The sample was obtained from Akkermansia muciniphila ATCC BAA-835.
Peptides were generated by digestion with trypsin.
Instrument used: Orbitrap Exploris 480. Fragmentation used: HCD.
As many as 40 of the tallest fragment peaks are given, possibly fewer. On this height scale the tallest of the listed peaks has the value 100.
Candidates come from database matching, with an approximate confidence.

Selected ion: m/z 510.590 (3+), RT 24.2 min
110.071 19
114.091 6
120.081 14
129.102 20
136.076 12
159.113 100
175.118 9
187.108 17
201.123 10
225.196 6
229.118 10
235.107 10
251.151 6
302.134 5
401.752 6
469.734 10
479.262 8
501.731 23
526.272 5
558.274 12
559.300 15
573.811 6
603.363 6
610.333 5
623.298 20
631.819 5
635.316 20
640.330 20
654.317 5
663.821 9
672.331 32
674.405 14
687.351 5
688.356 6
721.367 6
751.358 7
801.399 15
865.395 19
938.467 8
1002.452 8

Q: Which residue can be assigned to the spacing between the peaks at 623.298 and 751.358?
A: The two peaks differ by 128.060; this matches glutamine (Q), residue mass 128.059.

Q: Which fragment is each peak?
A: 175.12 is y1 +R, 623.30 is y5, 751.36 is y6 +Q, 865.40 is y7 +N, 1002.45 is y8 +H, 501.73 is y8++, 558.27 is y9++ +L, 672.33 is y11++ +DI, 187.11 is b2 +SV, 302.13 is b3 +D, 559.30 is y5-CH4SO, 801.40 is y7-CH4SO, 469.73 is y8-CH4SO++, 526.27 is y9-CH4SO++, 640.33 is y11-CH4SO++, 663.82 is y11-NH3++, 159.11 is a2, 201.12 is int DI-CO, 229.12 is int DI, 251.15 is int LH, 479.26 is int DILH, 110.07 is imm H, 120.08 is imm F

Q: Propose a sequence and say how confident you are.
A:
- SVDILHNQPFM[Oxidation]GR (99%)